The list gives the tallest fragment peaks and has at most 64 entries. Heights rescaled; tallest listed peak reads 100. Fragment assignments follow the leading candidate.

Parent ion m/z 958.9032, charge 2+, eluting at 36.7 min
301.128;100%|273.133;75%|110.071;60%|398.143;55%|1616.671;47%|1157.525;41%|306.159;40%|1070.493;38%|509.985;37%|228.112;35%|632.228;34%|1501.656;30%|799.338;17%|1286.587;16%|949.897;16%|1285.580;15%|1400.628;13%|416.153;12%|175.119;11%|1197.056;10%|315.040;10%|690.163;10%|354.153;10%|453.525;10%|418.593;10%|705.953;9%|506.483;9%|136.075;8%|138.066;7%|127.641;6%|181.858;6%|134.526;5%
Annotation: 301.128 b(2), 273.133 a(2), 110.071 imm. H, 398.143 b(3)-H2O, 1616.671 y(14), 1157.525 y(10), 306.159 y(2), 1070.493 y(9), 632.228 b(5), 1501.656 y(13), 799.338 y(6), 1286.587 y(11) 13C, 949.897 precursor-H2O++, 1285.580 y(11), 416.153 b(3), 175.119 y(1), 136.075 imm. Y
ID: HYDTDQSGTINSYEMR [99%]
Modified residues: none
Monoisotopic mass: 1915.8007 Da
Matched intensity: 77%
Observed mass: 1915.792 Da

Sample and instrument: Species of origin: Homo sapiens. enzyme=trypsin. Spectra were acquired by HCD fragmentation.